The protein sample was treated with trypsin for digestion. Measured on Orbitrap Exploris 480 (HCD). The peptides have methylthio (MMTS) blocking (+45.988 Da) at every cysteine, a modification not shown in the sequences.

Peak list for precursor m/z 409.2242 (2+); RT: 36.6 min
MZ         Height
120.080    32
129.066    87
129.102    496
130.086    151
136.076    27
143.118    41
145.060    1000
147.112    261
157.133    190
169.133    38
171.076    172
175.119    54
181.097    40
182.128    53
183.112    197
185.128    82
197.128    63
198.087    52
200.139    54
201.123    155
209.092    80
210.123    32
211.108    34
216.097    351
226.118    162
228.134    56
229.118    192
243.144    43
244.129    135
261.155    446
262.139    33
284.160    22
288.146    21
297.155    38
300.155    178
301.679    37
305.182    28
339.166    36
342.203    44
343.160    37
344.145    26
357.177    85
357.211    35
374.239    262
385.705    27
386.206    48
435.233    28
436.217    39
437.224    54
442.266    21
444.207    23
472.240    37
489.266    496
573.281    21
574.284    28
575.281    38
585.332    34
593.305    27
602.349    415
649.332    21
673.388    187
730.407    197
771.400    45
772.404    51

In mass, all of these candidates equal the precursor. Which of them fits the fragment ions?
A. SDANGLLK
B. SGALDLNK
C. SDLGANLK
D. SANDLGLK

SGALDLNK, candidate B.

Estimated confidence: almost certain, 99%
Fragment ions: 145.060 -> b2, 489.266 -> y4, 129.102 -> y1-H2O, 261.155 -> y2, 602.349 -> y5, 216.097 -> b3, 374.239 -> y3, 147.112 -> y1, 730.407 -> y7, 229.118 -> int LD, 157.133 -> int AL-CO, 673.388 -> y6, 300.155 -> int ALD, 201.123 -> int LD-CO, 130.086 -> y1-NH3, 244.129 -> y2-NH3, 129.066 -> int GA, 357.177 -> int GALD, 185.128 -> int AL, 228.134 -> int LN, 200.139 -> int LN-CO, 198.087 -> b3-H2O, 342.203 -> int LDL, 243.144 -> y2-H2O, 343.160 -> int DLN, 472.240 -> y4-NH3, 301.679 -> y5++, 357.211 -> y3-NH3, 444.207 -> b5